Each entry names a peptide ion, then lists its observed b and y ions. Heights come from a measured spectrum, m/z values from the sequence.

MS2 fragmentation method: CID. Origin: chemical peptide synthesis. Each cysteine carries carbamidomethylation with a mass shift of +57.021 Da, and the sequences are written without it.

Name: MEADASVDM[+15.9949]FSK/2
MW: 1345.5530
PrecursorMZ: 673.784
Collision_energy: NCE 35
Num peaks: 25
234.145 4 y2
261.090 29 b2
332.127 21 b3
381.213 10 y3
415.192 6 y7²⁺
447.154 17 b4
450.710 3 y8²⁺
508.224 2 y9²⁺
518.192 21 b5
528.249 18 y4
543.742 7 y10²⁺
605.224 6 b6
608.264 18 y11²⁺
643.276 60 y5
704.292 9 b7
742.344 37 y6
819.319 8 b8
829.376 71 y7
900.413 35 y8
966.354 5 b9
1015.440 40 y9
1086.477 100 y10
1113.423 4 b10
1200.455 9 b11
1215.520 6 y11

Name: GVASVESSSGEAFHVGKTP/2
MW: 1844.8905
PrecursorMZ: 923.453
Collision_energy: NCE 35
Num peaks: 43
315.166 1 b4
345.213 1 y3
402.235 3 y4
414.235 1 b5
493.259 1 y9²⁺
501.303 2 y5
543.277 1 b6
565.285 1 y11²⁺
608.801 1 y12²⁺
630.309 1 b7
638.362 7 y6
652.318 1 y13²⁺
673.305 1 b14²⁺
716.839 1 y14²⁺
717.341 1 b8
722.839 1 b15²⁺
751.350 1 b16²⁺
766.373 2 y15²⁺
785.430 4 y7
804.373 1 b9
809.889 4 y16²⁺
815.397 8 b17²⁺
845.408 4 y17²⁺
856.468 19 y8
861.395 1 b10
865.921 100 b18²⁺
985.510 2 y9
990.437 3 b11
1042.532 5 y10
1061.475 2 b12
1129.564 5 y11
1208.543 4 b13
1216.596 8 y12
1303.628 9 y13
1345.602 10 b14
1432.670 8 y14
1444.670 18 b15
1501.692 2 b16
1531.739 1 y15
1618.771 1 y16
1629.787 2 b17
1689.808 1 y17
1730.834 1 b18

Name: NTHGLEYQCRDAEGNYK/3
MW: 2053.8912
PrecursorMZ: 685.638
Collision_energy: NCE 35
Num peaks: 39
216.098 1 b2
241.124 1 y4²⁺
262.135 1 b5²⁺
310.176 2 y2
341.164 1 y6²⁺
353.157 3 b3
398.677 1 y7²⁺
408.188 1 b7²⁺
410.178 2 b4
424.219 1 y3
472.217 1 b8²⁺
476.728 1 y8²⁺
481.241 7 y4
523.262 4 b5
552.232 1 b9²⁺
556.743 5 y9²⁺
610.283 5 y5
620.772 6 y10²⁺
630.283 8 b10²⁺
652.305 11 b6
681.320 1 y6
702.304 14 y11²⁺
723.315 3 b12²⁺
766.825 9 y12²⁺
787.836 9 b13²⁺
796.347 3 y7
815.368 2 b7
816.347 2 b14²⁺
823.367 11 y13²⁺
851.878 100 y14²⁺
873.368 8 b15²⁺
920.408 32 y15²⁺
943.427 1 b8
952.448 1 y8
954.900 6 b16²⁺
1103.458 1 b9
1112.479 1 y9
1374.586 1 b11
1403.601 1 y11

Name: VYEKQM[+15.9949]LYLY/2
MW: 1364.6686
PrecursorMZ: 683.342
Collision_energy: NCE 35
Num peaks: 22
263.139 10 b2
295.165 34 y2
392.182 6 b3
398.189 4 b6²⁺
454.731 6 b7²⁺
458.229 10 y3
520.277 4 b4
536.263 46 b8²⁺
552.276 8 y8²⁺
571.313 5 y4
592.805 100 b9²⁺
633.807 11 y9²⁺
648.335 7 b5
718.348 3 y5
795.371 12 b6
846.407 4 y6
908.455 35 b7
974.502 12 y7
1071.518 72 b8
1103.544 21 y8
1184.602 16 b9
1266.608 1 y9

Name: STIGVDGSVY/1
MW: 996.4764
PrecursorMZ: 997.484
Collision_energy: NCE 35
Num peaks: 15
281.150 1 y2
302.171 1 b3
359.193 7 b4
368.182 1 y3
425.203 1 y4
458.261 11 b5
540.230 17 y5
573.288 17 b6
630.309 10 b7
639.298 7 y6
696.320 40 y7
717.341 30 b8
809.404 29 y8
816.410 100 b9
910.452 1 y9

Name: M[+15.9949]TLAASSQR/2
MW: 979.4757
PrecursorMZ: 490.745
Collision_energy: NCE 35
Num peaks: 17
175.119 6 y1
249.090 43 b2
303.178 5 y2
362.174 39 b3
366.704 2 y7²⁺
390.210 13 y3
417.227 1 y8²⁺
433.212 30 b4
477.242 41 y4
504.249 8 b5
548.279 63 y5
591.281 5 b6
619.316 100 y6
678.313 1 b7
732.400 44 y7
806.371 23 b8
833.448 4 y8

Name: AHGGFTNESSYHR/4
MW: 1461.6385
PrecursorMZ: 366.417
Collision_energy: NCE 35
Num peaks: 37
156.593 4 y2²⁺
159.085 1 y3³⁺
162.077 1 b4²⁺
175.119 6 y1
188.096 1 y4³⁺
209.103 11 b2
217.107 6 y5³⁺
235.611 8 b5²⁺
238.124 4 y3²⁺
260.121 4 y6³⁺
266.125 2 b3
281.640 6 y4²⁺
286.135 24 b6²⁺
298.135 29 y7³⁺
312.178 28 y2
323.146 6 b4
325.156 69 y5²⁺
331.818 28 y8³⁺
343.156 19 b7²⁺
380.840 43 y9³⁺
389.678 75 y6²⁺
399.848 5 y10³⁺
407.678 24 b8²⁺
446.699 100 y7²⁺
451.194 2 b9²⁺
464.541 1 y12³⁺
470.215 26 b5
475.241 5 y3
497.223 7 y8²⁺
562.273 7 y4
570.757 1 y9²⁺
571.262 8 b6
576.241 1 b11²⁺
649.305 1 y5
685.305 1 b7
696.308 1 y12²⁺
892.391 1 y7